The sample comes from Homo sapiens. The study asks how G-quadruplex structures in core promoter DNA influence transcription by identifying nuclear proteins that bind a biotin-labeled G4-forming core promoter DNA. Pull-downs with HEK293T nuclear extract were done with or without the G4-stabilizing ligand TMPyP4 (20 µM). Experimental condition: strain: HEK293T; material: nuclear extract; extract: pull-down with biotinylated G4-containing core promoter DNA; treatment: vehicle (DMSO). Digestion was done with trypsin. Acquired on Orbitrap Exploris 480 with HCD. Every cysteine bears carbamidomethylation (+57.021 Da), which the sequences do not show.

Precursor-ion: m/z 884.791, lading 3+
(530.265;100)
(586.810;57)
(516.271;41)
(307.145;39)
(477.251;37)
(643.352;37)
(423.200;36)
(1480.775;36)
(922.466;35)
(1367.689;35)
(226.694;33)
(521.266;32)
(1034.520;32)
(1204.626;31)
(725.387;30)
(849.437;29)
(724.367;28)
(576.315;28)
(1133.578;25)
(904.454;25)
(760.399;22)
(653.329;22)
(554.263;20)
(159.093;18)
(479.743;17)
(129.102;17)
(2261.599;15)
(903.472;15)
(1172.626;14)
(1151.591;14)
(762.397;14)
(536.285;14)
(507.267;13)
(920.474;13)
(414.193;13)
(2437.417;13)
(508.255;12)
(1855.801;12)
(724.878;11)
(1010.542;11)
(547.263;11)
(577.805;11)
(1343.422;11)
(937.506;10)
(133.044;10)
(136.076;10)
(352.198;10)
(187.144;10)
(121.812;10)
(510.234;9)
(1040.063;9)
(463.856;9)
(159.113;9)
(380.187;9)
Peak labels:
307.145,y2 +CK
477.251,y4 +GL
576.315,y5 +V
762.397,y6 +W
849.437,y7 +S
920.474,y8 +A
1034.520,y9 +N
1133.578,y10 +V
1204.626,y11 +A
1367.689,y12 +Y
1480.775,y13 +L
352.198,b3 +ITH
554.263,b5 +SD
653.329,b6 +V
724.367,b7 +A
922.466,b9 +PT
530.265,b10^2 +H
1172.626,b11 +I
586.810,b11^2
643.352,b12^2 +L
724.878,b13^2 +Y
760.399,b14^2 +A
129.102,y1-H2O
904.454,b9-H2O
521.266,b10-H2O^2
577.805,b11-H2O^2
187.144,a2
133.044,C(cam) immonium
136.076,Y immonium
159.093,W immonium
Peptide candidates:
1) ITHSDVAPTHILYAVNASWVGLCK (confidence 0.99)
Calculated mass: 2651.3530 Da
Explained intensity: 68%
Backbone bonds with an ion: 17 of 23
Order not shown by the fragments: I1-H3, S4-D5, P8-T9, G21-L22, C23-K24